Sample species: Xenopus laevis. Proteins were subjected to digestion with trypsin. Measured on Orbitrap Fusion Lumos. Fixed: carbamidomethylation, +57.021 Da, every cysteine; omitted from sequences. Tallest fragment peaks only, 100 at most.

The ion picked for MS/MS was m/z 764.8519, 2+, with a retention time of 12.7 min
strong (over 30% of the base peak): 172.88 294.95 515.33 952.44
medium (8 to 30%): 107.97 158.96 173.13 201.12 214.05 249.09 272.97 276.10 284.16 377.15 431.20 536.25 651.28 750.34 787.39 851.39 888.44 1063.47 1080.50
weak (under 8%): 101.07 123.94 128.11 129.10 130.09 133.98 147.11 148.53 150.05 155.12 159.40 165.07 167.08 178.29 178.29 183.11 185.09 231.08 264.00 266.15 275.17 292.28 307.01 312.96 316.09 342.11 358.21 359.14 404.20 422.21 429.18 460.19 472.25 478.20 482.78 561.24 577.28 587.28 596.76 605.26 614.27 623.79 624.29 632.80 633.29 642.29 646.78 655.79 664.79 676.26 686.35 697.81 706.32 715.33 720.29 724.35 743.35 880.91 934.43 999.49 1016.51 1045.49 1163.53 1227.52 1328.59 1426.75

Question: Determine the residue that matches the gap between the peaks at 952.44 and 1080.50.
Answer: The gap amounts to 128.06; the matching residue is glutamine (Q) at residue mass 128.06.

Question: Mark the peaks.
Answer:
mz,ion
101.07,imm Q
129.10,y1-H2O
130.09,y1-NH3
147.11,y1
173.13,a2
183.11,b2-H2O
201.12,b2
275.17,y2
284.16,b3-H2O
358.21,y3-CH4SO
377.15,internal TM[+15.9949]Q
404.20,y3-H2O
422.21,y3
431.20,b4-H2O
472.25,y4-CH4SO
478.20,internal TTM[+15.9949]Q
536.25,y4
587.28,y5-CH4SO
605.26,y10-H2O²⁺
614.27,y10²⁺
632.80,y11-CH4SO²⁺
651.28,y5
655.79,y11-H2O²⁺
664.79,y11²⁺
686.35,y6-CH4SO
715.33,y12²⁺
750.34,y6
787.39,y7-CH4SO
851.39,y7
888.44,y8-CH4SO
934.43,y8-H2O
952.44,y8
1016.51,y9-CH4SO
1063.47,y9-NH3
1080.50,y9
1163.53,y10-CH4SO
1328.59,y11

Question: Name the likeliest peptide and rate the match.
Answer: VTTM[+15.9949]QTTVDNM[+15.9949]QK - 99%